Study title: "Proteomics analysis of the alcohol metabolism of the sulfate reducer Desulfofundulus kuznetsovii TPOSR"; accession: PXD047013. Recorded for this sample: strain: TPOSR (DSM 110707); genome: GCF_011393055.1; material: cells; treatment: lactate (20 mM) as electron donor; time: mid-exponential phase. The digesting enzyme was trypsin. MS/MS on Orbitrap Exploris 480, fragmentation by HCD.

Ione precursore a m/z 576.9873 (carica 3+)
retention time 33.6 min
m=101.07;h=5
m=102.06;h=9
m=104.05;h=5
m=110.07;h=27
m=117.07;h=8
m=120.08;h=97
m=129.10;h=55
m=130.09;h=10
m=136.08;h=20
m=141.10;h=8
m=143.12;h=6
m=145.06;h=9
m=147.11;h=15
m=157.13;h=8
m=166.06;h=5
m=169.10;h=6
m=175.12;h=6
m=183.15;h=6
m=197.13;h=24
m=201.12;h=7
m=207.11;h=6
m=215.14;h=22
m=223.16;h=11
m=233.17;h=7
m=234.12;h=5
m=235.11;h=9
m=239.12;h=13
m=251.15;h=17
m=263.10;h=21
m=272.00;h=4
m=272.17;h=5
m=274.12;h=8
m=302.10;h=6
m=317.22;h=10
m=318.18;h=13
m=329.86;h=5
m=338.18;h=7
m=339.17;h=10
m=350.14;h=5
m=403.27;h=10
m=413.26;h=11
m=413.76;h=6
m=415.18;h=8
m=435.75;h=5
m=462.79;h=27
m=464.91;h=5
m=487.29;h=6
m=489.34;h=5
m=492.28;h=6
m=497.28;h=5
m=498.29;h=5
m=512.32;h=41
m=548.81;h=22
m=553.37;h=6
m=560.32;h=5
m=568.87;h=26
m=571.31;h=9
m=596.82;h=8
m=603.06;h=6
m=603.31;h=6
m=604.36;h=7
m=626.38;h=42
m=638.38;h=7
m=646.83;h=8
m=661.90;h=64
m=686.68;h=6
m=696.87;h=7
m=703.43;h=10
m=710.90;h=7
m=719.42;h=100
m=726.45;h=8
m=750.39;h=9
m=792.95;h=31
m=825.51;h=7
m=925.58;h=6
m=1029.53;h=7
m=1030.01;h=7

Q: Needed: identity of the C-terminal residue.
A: The residue is arginine (R).

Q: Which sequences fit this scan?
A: GSFDADLVVVAAGVRPR [very high]

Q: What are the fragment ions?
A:
117.07 a2+
120.08 imm(F)
145.06 b2+
175.12 y1+
207.11 int SF-CO
235.11 int SF
263.10 int FD
272.17 y2+
274.12 b3-H2O+
302.10 int DAD
350.14 int SFD
413.26 y8++
415.18 int DADL
462.79 y9++
512.32 y10++
568.87 y11++
571.31 precursor-NH3+++
626.38 y12++
638.38 y6-NH3+
661.90 y13++
710.90 y14-NH3++
719.42 y14++
726.45 y7+
792.95 y15++
825.51 y8+

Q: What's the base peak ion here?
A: The ion y14++ gives the peak at m/z 719.42; it corresponds to the last 14 residues (DADLVVVAAGVRPR), charge 2+.

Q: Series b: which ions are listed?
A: b2.

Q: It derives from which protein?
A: NADPH-dependent 2,4-dienoyl-CoA reductase, sulfur reductase (SAMN02745219_03268, A0A1M6LXL7, Desulfofundulus thermosubterraneus), residues 243 to 259.